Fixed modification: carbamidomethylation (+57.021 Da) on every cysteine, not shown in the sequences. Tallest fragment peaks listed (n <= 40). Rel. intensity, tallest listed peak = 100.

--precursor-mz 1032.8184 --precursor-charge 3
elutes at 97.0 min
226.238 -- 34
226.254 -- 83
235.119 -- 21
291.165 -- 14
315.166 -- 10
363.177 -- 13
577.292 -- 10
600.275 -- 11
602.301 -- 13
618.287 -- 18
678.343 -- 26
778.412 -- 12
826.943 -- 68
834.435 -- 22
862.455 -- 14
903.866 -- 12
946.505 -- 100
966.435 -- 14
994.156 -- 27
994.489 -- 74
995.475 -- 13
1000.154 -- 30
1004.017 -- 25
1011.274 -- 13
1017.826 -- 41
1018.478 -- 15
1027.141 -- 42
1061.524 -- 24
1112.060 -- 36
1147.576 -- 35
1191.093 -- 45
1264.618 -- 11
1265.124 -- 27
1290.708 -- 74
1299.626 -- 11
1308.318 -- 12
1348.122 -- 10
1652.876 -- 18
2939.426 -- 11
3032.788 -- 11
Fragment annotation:
mz,ion
291.165,y3
577.292,y7
678.343,y8
834.435,y10
1290.708,y14
778.412,y16^2+
1652.876,y17
826.943,y17^2+
862.455,y18^2+
946.505,y20^2+
1004.017,y21^2+
1061.524,y22^2+
1112.060,y23^2+
1147.576,y24^2+
1191.093,y25^2+
1264.618,y26^2+
1348.122,y27^2+
315.166,b3
903.866,b17^2+
618.287,b6-H3PO4
1000.154,precursor-H3PO4^3+
1027.141,precursor-NH3^3+
235.119,internal-PH
363.177,internal-PHQ
602.301,internal-PAAPHQ
1265.124,y26^2+ isotope
Peptide candidates:
* LSNSS(ph)FSATDDPAAPHQPFVIGVTGGTASGK, 0.60
* LSNS(ph)SFSATDDPAAPHQPFVIGVTGGTASGK, 0.30
* LS(ph)NSSFSATDDPAAPHQPFVIGVTGGTASGK, 0.05
Too few site-determining ions to place the modification firmly.
Source protein: Uridine/cytidine kinase UKL1, chloroplastic (UKL2, Q9LK34); Organism: Arabidopsis thaliana

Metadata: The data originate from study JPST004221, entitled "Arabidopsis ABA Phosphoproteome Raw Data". The material is from Arabidopsis thaliana. Conditions of this sample: strain: Col-0; genotype: wild type; material: root; treatment: abscisic acid (ABA); dose: 50 µM; time: 0 min; extract: phosphopeptide enrichment (HAMMOC). Digestion protease: trypsin. Instrument and fragmentation method: Q Exactive, HCD.